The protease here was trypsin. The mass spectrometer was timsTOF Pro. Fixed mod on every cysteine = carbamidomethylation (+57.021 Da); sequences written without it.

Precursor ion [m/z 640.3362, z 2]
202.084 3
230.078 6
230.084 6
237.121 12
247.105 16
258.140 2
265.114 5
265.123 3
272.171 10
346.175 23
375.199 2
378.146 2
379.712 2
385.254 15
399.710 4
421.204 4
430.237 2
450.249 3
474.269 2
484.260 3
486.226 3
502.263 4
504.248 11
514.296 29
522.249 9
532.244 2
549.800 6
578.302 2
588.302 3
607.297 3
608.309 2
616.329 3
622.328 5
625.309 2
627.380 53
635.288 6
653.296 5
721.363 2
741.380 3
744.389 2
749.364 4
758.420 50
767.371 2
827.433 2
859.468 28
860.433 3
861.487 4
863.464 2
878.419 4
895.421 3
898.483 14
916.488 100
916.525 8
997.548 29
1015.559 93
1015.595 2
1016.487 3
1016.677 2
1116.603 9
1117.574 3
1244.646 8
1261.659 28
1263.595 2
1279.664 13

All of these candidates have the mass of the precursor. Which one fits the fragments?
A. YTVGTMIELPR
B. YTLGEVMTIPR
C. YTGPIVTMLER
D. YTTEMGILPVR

A, YTVGTMIELPR. Per candidate, the matched b and y ions number 16 for A, 6 for B, 4 for C and 3 for D.

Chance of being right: 0.99
Interpreted peaks: 237.12 (a2) | 247.11 (b2-H2O) | 265.11 (b2) | 272.17 (y2) | 346.18 (b3-H2O) | 379.71 (y6(2+)) | 385.25 (y3) | 421.20 (b4) | 430.24 (y7(2+)) | 504.25 (b5-H2O) | 514.30 (y4) | 522.25 (b5) | 549.80 (y10-H2O(2+)) | 627.38 (y5) | 635.29 (b6-H2O) | 653.30 (b6) | 758.42 (y6) | 859.47 (y7) | 895.42 (b8) | 898.48 (y8-H2O) | 916.49 (y8) | 997.55 (y9-H2O) | 1015.56 (y9) | 1116.60 (y10) | 1279.66 (precursor)